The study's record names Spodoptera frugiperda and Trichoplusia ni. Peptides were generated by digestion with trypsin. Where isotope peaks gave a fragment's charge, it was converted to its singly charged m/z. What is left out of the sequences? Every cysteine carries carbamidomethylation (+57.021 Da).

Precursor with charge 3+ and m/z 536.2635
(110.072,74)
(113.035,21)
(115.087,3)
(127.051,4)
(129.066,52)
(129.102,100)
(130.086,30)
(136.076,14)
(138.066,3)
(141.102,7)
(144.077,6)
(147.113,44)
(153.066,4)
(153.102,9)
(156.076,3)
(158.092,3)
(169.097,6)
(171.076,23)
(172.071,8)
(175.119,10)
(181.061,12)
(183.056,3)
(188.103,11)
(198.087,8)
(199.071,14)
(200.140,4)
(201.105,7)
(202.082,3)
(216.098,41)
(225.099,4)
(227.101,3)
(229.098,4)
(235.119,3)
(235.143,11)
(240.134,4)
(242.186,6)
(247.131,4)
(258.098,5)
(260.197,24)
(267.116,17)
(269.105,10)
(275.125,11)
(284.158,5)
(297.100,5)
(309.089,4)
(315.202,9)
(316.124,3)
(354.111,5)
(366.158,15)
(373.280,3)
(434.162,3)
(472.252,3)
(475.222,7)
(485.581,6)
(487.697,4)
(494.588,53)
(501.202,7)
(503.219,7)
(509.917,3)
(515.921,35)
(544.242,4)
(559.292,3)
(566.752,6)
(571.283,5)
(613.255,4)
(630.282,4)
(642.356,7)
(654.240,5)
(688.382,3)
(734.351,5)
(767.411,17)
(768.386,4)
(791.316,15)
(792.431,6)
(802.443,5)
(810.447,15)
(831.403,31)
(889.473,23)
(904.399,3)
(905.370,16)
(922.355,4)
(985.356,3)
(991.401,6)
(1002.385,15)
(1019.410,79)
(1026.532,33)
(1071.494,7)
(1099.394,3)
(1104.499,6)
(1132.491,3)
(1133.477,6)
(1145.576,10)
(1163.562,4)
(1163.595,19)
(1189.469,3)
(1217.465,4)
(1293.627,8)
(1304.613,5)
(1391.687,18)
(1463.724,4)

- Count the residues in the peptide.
  Number of residues: 14.

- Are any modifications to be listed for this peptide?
  No modification to report.

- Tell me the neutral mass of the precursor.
  Multiplying (m/z − 1.00728) by 3 gives a neutral mass of 1605.769 Da.

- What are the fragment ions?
  147.113	y1 +K
260.197	y2 +L
373.280	y3 +I
802.443	y7
889.473	y8 +S
1026.532	y9 +H
1163.595	y10 +H
1391.687	y12 +PM
216.098	b2 +TN
129.102	y1-18
130.086	y1-17
242.186	y2-18
1145.576	y10-18
198.087	b2-18
199.071	b2-17
1217.465	b11-17
188.103	a2
316.124	internal NSN
366.158	internal PMH
503.219	internal PMHH
110.072	immonium H

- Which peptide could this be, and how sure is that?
  * TNPMHHSNSNNILK (almost certain, 99%)

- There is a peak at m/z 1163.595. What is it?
  The signal at m/z 1163.595 corresponds to y10, namely the last 10 residues (HHSNSNNILK), charge 1+.

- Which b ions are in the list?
  b2.

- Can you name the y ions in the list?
  y1, y2, y3, y7, y8, y9, y10 and y12.